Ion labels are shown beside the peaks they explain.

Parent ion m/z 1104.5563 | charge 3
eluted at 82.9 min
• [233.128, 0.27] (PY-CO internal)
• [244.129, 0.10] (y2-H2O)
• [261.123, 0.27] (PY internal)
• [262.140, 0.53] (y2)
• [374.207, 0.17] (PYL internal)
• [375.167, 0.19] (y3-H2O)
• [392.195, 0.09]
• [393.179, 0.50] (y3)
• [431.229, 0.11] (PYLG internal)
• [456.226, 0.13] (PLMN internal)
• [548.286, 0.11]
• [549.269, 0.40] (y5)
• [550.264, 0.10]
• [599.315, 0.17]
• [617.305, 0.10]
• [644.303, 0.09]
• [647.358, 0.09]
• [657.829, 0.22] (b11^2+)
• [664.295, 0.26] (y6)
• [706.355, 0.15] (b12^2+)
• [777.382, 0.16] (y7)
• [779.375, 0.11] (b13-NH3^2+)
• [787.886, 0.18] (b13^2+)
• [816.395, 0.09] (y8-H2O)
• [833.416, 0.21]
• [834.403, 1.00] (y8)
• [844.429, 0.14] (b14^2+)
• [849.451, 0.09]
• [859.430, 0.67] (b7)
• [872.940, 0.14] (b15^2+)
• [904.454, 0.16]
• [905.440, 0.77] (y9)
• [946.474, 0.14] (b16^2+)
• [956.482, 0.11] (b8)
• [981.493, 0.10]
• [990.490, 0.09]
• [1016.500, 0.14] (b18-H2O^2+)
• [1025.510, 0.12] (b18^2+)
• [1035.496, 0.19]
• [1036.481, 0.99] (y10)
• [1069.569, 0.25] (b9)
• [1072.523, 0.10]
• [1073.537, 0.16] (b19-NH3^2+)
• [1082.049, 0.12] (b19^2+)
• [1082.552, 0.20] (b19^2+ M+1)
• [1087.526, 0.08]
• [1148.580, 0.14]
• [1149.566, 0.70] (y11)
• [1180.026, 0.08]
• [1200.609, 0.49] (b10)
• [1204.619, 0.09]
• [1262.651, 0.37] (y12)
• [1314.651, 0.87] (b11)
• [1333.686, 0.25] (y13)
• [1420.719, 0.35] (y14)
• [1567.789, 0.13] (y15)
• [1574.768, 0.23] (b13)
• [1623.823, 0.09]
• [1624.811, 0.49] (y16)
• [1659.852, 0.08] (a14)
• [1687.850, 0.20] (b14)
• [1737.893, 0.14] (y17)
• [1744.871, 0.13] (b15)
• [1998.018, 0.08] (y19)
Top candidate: IETRFPDPLMNPYLGFSALLMAGLDGVMN(deam)K, very high, 99%
Bond coverage: 21 of 29; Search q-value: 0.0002; Protein: Glutamine synthetase (glnA1, Q0K990); Protein's organism: Cupriavidus necator; Observed mass: 3310.647 Da; Stretches of unproven order: I1-D7, G26-V27, N29-K30

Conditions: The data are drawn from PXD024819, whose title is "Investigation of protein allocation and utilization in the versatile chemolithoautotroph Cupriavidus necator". Sample organism: Cupriavidus necator H16. Recorded for this sample: strain: H16 (DSM 428); genome: GCA_000009285.2; material: whole cells; setting: chemostat steady state; medium: minimal medium, ammonium limitation (fructose carbon source); dilution rate: 0.20 per hour. The proteins underwent trypsin digestion. Note that the data were acquired on Q Exactive HF with HCD fragmentation.